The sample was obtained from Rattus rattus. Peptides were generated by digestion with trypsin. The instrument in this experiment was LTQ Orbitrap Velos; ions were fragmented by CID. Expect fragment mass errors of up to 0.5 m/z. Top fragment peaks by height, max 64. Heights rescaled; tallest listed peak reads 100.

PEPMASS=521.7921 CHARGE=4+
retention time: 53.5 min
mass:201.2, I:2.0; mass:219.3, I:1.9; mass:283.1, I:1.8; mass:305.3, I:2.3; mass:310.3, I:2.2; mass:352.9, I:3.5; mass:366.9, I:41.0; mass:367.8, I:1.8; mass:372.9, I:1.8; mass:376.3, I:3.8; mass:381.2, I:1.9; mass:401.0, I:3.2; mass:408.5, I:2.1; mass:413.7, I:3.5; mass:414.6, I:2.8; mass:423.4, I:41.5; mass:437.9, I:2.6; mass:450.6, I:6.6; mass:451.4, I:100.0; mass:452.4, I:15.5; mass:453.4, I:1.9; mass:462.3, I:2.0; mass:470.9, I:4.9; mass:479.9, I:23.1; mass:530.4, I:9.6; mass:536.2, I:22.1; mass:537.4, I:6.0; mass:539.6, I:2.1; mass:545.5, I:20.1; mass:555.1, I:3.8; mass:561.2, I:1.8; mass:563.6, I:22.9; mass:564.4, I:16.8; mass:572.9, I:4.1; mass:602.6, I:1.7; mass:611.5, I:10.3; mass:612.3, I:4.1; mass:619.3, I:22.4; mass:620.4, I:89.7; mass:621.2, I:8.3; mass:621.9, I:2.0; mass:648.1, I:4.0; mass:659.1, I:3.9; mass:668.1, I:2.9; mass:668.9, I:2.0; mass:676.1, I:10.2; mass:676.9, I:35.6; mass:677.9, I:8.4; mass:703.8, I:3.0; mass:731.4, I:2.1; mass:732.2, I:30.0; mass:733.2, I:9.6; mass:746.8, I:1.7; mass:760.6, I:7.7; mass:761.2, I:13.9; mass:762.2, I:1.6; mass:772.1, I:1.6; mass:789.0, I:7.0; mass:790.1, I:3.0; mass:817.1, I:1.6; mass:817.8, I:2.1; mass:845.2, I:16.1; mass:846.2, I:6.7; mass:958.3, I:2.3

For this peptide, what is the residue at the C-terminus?
Lysine, symbol K.

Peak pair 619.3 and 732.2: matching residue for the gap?
That is a gap of 112.9, so it matches leucine or isoleucine (L/I) (residue mass 113.1).

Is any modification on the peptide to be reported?
Affirmative: an iTRAQ 8-plex tag on the N-terminus, oxidation on M10 and an iTRAQ 8-plex tag on K13.

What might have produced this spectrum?
(+304.21)-AENLLLDADM(+15.99)NIK(+304.21) - near certain, 99%

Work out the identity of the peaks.
451.4,y1
620.4,y8²⁺
423.4,b5²⁺
366.9,b4²⁺
676.9,y9²⁺
732.2,b4
479.9,b6²⁺
563.6,y7²⁺ or b8-H2O²⁺
619.3,b3
564.4,y2
452.4,y1 isotope
761.2,b11²⁺
611.5,y8-H2O²⁺
733.2,b4 isotope
572.9,b8²⁺
376.3,b1

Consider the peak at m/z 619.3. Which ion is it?
It is b3 at m/z 619.3: the first 3 residues (AEN), charge 1+.

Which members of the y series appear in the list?
y1, y2, y8 and y9.